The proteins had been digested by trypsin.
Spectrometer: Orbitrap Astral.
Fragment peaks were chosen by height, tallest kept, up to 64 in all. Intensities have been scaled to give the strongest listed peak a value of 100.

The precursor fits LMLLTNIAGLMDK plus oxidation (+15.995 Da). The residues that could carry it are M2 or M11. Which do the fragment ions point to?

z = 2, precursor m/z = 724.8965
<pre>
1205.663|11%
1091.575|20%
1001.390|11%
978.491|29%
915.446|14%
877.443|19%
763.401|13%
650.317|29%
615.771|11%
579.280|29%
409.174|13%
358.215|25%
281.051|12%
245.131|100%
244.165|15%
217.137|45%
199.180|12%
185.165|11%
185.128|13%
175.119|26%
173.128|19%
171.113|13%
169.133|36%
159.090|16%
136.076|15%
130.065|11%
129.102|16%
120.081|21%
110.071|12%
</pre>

M11 accounts for b2 at 245.131, y6 at 650.317 and y9 at 978.491, which M2 cannot do. With the modification at M11, the peptide reads LMLLTNIAGLM(ox)DK.

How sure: firm
Peak labels:
m/z 129.102: y1-H2O
m/z 171.113: internal-GL
m/z 185.128: internal-IA
m/z 217.137: a2
m/z 245.131: b2
m/z 358.215: b3
m/z 409.174: y3
m/z 579.280: y5
m/z 650.317: y6
m/z 763.401: y7
m/z 877.443: y8
m/z 978.491: y9
m/z 1091.575: y10